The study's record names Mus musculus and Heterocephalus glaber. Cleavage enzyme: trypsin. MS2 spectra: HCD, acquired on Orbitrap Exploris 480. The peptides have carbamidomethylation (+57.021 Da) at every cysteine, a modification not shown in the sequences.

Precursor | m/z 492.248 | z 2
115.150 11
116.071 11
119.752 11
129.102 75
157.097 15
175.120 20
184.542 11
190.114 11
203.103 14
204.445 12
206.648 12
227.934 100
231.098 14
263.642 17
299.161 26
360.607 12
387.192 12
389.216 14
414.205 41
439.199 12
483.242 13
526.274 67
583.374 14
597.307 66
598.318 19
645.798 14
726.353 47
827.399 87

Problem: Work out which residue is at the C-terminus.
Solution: R, arginine.

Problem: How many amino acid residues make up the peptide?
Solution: It contains 9 residues.

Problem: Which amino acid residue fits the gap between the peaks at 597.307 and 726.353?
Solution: Here the gap is 129.046, a match for glutamate (E) with its residue mass of 129.043.

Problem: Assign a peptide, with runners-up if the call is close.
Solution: GVTEAHVDR
Chance of being right: 99%

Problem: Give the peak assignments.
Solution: a2 129.102, b2 157.097, y1 175.120, internal-TE-CO 203.103, internal-TE 231.098, y4 2+ 263.642, y5 2+ 299.161, b4 387.192, y3 389.216, y7 2+ 414.205, prec-H2O 2+ 483.242, y4 526.274, y5 597.307, y6 726.353, y7 827.399

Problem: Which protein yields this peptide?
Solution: ES1 protein homolog, mitochondrial isoform X1 (CUNH21orf33, A0AAX6P2N6, Heterocephalus glaber), residues 229 to 237.

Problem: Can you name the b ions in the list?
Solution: b2 and b4.

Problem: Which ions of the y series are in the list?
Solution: y1, y3, y4, y5, y6 and y7.

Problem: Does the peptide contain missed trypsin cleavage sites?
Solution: No missed sites.